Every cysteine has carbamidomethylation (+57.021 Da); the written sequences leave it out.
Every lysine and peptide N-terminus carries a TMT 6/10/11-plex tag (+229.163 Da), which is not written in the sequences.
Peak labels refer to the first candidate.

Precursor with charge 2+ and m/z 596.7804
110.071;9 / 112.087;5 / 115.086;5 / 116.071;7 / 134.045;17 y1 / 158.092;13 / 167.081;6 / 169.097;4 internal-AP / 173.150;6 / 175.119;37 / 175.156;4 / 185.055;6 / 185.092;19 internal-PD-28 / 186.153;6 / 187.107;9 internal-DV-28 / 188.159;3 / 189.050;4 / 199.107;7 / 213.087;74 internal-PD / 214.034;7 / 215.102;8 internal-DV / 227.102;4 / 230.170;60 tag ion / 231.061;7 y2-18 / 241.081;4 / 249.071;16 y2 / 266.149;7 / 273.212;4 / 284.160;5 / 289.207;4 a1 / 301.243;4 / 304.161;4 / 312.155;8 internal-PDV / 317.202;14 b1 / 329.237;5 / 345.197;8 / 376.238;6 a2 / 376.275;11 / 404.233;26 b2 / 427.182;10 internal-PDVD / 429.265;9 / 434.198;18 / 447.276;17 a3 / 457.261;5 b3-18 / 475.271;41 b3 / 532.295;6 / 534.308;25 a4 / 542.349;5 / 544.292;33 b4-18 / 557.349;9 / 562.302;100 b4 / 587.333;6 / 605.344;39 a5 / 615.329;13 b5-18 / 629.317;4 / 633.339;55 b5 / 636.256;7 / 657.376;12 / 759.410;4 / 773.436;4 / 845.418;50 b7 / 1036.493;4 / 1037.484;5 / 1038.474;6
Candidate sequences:
* SSASAPDVDD, 99%
PTMs: only the fixed ones | Chemical formula: C45[13C]4H78N11[15N]O22 | Precursor mass error: +0.4 ppm | Explained intensity: 70% | Bonds covered: 8 of 9 | Protein match: SERPINE1 mRNA-binding protein 1 (SERBP1, Q8NC51) | Organism: Homo sapiens | Peptide ends: one end was not made by the enzyme

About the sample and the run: Material from Homo sapiens was analysed. The sample was digested using trypsin. The peptides were measured on Q Exactive.